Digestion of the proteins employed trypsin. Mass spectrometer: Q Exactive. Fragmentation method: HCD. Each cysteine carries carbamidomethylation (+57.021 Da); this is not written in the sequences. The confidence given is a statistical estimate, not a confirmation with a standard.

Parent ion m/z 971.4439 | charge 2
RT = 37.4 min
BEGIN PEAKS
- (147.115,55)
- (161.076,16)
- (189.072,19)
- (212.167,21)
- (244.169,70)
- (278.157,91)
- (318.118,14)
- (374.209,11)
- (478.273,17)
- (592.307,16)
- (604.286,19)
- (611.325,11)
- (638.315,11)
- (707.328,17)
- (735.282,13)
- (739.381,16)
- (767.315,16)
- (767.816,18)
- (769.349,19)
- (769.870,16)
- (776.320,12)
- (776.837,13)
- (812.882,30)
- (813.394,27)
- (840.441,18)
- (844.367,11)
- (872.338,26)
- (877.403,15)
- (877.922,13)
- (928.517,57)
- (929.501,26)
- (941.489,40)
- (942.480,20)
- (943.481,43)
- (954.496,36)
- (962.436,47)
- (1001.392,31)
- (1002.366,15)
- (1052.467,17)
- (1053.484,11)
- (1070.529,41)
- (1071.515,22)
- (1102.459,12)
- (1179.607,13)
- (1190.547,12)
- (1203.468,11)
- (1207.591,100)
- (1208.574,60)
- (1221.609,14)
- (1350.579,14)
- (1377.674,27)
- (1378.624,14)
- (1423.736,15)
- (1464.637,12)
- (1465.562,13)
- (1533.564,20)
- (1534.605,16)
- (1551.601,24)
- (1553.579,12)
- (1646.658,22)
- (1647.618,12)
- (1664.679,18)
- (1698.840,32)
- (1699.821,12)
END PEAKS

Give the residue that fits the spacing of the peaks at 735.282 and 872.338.
The interval measures 137.056 and matches histidine (H), residue mass 137.059.

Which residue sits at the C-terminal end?
K, lysine.

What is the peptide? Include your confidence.
GMESCGIHETTFNSIMK, probability 0.99

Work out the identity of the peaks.
147.115 → y1
161.076 → a2
189.072 → b2
278.157 → y2
318.118 → b3
374.209 → y3-NH3
478.273 → y4
592.307 → y5
604.286 → y10^2+
735.282 → b7
739.381 → y6
767.315 → b14-H2O^2+
767.816 → b14-NH3^2+
769.349 → y13^2+
776.320 → b14^2+
812.882 → y14^2+
840.441 → y7
872.338 → b8
877.403 → y15^2+
941.489 → y8
962.436 → prec-H2O^2+
1001.392 → b9
1053.484 → y9-NH3
1070.529 → y9
1190.547 → y10-NH3
1203.468 → b11
1207.591 → y10
1350.579 → b12
1377.674 → y12
1534.605 → b14-NH3
1551.601 → b14
1664.679 → b15

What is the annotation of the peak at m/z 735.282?
mz=735.282; ion=b7; description=the first 7 residues (GMESCGI), charge 1+

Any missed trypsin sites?
None were missed.

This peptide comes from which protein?
Actin, cytoplasmic 2 (ACTG1, P63261), residues 268 to 284; the same sequence is also encoded elsewhere (other genes: 5).

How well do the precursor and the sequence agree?
With a calculated m/z of 971.4288, the error comes to +15.5 ppm.